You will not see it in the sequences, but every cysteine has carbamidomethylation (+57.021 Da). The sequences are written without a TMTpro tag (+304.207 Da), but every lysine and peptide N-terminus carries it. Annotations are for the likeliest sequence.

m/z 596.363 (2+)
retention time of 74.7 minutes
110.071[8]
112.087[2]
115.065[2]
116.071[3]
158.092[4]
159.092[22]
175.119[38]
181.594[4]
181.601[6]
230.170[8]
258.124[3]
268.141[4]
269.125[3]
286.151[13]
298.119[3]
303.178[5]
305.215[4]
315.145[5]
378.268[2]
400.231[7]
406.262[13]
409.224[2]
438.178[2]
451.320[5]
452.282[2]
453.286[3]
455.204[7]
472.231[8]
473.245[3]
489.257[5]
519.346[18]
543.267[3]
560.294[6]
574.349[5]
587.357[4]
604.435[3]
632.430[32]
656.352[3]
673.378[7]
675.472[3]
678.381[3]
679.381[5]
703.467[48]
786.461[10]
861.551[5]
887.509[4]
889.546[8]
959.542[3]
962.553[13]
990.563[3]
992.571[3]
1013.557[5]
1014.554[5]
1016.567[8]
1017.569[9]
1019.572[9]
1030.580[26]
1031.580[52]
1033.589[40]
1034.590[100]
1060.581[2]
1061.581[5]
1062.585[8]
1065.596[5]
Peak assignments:
175.119,y1
303.178,y2
489.257,y3
560.294,y4
673.378,y5
786.461,y6
406.262,b1
519.346,b2
632.430,b3
703.467,b4
889.546,b5
158.092,y1-NH3
286.151,y2-NH3
472.231,y3-NH3
543.267,y4-NH3
656.352,y5-NH3
378.268,a1
604.435,a3
675.472,a4
861.551,a5
587.357,p-H2O++
112.087,immonium R-NH3
159.092,immonium W
305.215,tag ion
Best hit: TLLAWQR
How sure: 0.99
Modifications: only the fixed ones; Chemical formula: C49[13C]7H91N13[15N]2O13; Explained intensity: 40%; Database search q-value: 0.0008; Protein: Phospholipase B-like 1 (Plbd1, Q8VCI0); Residues: 320-326; Organism: Mus musculus; Measured neutral mass: 1190.711 Da

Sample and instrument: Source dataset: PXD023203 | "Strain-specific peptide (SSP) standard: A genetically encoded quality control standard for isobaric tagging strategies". Origin (species): Mus musculus. Experimental condition: material: liver; mixed channels: liver from 8 mouse strains (129S1/SvImJ, A/J, C57BL/6J, CAST/EiJ, NOD/ShiLtJ, NZO/HlLtJ, PWK/PhJ, WSB/EiJ). Enzyme used for proteolysis: trypsin. Peptides were fragmented with HCD and the spectra were recorded on Orbitrap Eclipse.